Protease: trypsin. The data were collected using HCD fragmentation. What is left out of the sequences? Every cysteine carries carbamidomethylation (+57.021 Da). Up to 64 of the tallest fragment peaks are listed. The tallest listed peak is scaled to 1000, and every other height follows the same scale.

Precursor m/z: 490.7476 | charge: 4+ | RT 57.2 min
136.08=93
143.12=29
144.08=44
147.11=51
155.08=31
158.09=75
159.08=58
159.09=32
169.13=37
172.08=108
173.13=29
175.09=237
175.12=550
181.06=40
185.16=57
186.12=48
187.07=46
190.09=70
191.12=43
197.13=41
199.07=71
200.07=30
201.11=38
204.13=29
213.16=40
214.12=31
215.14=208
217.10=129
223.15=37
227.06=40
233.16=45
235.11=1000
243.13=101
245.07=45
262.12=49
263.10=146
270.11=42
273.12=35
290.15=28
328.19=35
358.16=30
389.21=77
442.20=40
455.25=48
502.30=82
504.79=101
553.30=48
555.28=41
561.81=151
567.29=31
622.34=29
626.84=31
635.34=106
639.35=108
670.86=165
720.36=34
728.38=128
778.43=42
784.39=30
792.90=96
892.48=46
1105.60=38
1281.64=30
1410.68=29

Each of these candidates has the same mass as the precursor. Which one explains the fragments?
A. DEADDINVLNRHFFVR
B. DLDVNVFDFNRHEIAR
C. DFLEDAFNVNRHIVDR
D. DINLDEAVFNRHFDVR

C fits best.

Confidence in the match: 99%
Fragment annotation: 158.09 (y1-NH3), 159.08 (internal-DA-CO), 175.12 (y1), 185.16 (internal-IV-CO), 186.12 (internal-NV-CO), 187.07 (internal-DA), 213.16 (internal-IV), 214.12 (internal-NV), 215.14 (internal-LE-CO), 227.06 (internal-ED-H2O), 235.11 (a2), 243.13 (internal-LE), 245.07 (internal-ED), 262.12 (internal-FN), 263.10 (b2), 273.12 (y2-NH3), 290.15 (y2), 328.19 (internal-IVD), 358.16 (internal-LED), 389.21 (y3), 455.25 (y7^2), 502.30 (y4), 504.79 (y8^2), 553.30 (y9-NH3^2), 561.81 (y9^2), 622.34 (y5-NH3), 626.84 (y10-NH3^2), 635.34 (y10^2), 639.35 (y5), 670.86 (y11^2), 728.38 (y12^2), 778.43 (y6-NH3), 784.39 (y13-NH3^2), 792.90 (y13^2), 892.48 (y7-NH3), 1105.60 (y9-NH3)